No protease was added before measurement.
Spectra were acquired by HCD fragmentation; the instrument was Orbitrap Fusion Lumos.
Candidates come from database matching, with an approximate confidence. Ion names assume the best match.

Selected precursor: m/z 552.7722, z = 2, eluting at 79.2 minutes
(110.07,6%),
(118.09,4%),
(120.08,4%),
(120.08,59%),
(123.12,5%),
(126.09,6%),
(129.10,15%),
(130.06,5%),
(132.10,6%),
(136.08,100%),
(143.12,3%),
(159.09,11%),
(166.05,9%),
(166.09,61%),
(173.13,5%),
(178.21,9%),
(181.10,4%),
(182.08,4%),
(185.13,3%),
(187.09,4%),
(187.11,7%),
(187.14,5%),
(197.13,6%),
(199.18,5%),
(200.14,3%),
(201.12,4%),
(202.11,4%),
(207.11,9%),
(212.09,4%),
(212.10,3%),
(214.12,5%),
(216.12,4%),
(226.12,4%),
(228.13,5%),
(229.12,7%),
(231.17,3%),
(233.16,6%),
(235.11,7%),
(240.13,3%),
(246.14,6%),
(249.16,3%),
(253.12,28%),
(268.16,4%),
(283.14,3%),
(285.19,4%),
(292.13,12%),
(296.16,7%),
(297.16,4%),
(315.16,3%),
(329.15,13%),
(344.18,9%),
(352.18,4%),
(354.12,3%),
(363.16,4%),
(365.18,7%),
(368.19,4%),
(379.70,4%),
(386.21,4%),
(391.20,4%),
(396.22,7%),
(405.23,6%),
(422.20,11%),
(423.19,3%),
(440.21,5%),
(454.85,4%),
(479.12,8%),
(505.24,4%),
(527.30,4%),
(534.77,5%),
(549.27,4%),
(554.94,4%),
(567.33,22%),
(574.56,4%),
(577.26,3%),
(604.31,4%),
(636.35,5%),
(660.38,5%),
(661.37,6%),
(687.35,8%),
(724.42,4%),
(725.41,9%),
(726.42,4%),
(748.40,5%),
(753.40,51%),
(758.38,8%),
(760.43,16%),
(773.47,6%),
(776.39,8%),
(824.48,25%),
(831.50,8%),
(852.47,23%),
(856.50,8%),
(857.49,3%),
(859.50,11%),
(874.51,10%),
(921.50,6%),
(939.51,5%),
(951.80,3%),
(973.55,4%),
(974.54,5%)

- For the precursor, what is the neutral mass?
  From (m/z − 1.00728) × 2 we get 1103.530 Da.

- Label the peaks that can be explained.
  imm. F 120.08; imm. Y 136.08; y1 166.09; internal-VGG 214.12; b2 292.13; internal-GGVT 315.16; y2 329.15; b3 391.20; b5 505.24; b6 604.31; b7-H2O 687.35; a8 748.40; b8-H2O 758.38; b8 776.39

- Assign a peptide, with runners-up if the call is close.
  {"YQVGGVTAYF": "99%"}
Probably mixed in: RELPAWVSF, 2+, precursor 552.80. Ions: y2 253.12; b5 567.33; b6 753.40; b7 852.47; b8 939.51